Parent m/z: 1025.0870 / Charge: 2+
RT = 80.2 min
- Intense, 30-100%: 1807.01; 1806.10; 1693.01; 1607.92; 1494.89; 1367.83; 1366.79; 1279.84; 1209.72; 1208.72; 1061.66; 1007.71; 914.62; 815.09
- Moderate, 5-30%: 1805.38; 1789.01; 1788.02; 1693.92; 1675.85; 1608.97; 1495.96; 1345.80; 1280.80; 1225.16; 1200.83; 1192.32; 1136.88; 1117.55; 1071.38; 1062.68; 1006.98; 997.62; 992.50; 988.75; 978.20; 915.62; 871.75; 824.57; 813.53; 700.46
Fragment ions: y6 (700.46), y7 +I (813.53), y8 +T (914.62), y9 +F (1061.66), y10 +F (1208.72), y11 +A (1279.84), y12 +S (1366.79), y13 +Q (1494.89), y14 +L (1607.92), b15 (1693.01), b16 +I (1806.10), b8-NH3 (824.57), b15-NH3 (1675.85), b16-H2O (1788.02), b16-NH3 (1789.01), y8 M+1 (915.62), y9 M+1 (1062.68), y10 M+1 (1209.72), y11 M+1 (1280.80), y12 M+1 (1367.83), y13 M+1 (1495.96), y14 M+1 (1608.97), b15 M+1 (1693.92), b16 M+1 (1807.01)
Leading candidate: INTILQSAFFTITEIIPK, very strong
Mods: none; Calculated mass: 2048.1558 Da; Bonds covered: 11 of 17; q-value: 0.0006; Species: Butyrivibrio fibrisolvens; Neutral mass: 2048.159 Da; Order not shown by the fragments: I1-I4, T13-I15, P17-K18

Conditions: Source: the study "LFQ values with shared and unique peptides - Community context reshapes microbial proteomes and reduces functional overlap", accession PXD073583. Cell pellets sonicated, proteins separated by SDS-PAGE with in-gel digestion, or S-Trap plus basic pH reversed-phase fractionation for pairwise pellets; supernatants enriched with StrataClean beads then gel. C18 nanoLC, CID data-dependent MS/MS on LTQ Orbitrap, Velos Pro or Elite. Sample conditions: medium: YCFA medium. Protease for the digest: trypsin. For these spectra the fragmentation method was CID. The fragment scans are low resolution (about ±0.5 m/z).